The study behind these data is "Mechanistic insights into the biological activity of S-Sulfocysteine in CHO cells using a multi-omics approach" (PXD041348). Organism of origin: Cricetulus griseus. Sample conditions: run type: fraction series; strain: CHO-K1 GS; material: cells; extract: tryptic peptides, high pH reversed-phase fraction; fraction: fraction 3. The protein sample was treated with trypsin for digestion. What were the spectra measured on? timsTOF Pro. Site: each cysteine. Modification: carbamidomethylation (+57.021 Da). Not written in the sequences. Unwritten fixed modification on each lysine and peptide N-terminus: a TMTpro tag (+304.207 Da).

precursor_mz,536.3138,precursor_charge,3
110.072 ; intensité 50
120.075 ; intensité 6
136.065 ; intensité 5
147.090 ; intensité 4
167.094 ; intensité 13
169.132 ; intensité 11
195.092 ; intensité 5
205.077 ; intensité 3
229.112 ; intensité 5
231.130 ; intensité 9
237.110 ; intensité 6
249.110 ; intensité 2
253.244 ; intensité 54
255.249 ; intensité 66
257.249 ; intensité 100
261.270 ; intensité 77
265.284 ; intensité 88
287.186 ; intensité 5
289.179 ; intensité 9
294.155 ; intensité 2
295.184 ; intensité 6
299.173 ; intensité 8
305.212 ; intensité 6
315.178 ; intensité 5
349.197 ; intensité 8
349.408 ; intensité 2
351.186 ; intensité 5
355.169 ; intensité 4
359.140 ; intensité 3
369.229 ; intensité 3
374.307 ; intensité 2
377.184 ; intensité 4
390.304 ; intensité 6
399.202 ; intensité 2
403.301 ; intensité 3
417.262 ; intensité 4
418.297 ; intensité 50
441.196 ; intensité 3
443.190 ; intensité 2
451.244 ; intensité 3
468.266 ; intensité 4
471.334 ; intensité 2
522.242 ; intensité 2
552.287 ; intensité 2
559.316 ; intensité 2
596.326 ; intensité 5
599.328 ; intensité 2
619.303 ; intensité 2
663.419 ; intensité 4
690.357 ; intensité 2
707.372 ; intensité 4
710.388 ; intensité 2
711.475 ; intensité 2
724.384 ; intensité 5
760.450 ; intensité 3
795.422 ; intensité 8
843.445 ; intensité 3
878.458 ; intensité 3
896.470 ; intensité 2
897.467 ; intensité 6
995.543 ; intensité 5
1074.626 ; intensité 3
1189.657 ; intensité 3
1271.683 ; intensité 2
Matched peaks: y4 = 468.266, y5 = 596.326, y6 = 724.384, y7 = 795.422, y8 = 896.470, y9 = 995.543, y11 = 1189.657, b1 = 418.297, b4 = 711.475, y4-NH3 = 451.244, y6-NH3 = 707.372, y8-H2O = 878.458, a1 = 390.304, int(HGV) = 294.155, immonium H = 110.072, tag ion = 305.212
Peptide: LPPVTAQQHGVR (99%)
Formula: C65[13C]7H120N20[15N]2O19
Mass error: -5.0 ppm
Explained intensity: 22%
Cleavages seen: 7 of 11
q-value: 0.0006
Measured neutral mass: 1605.920 Da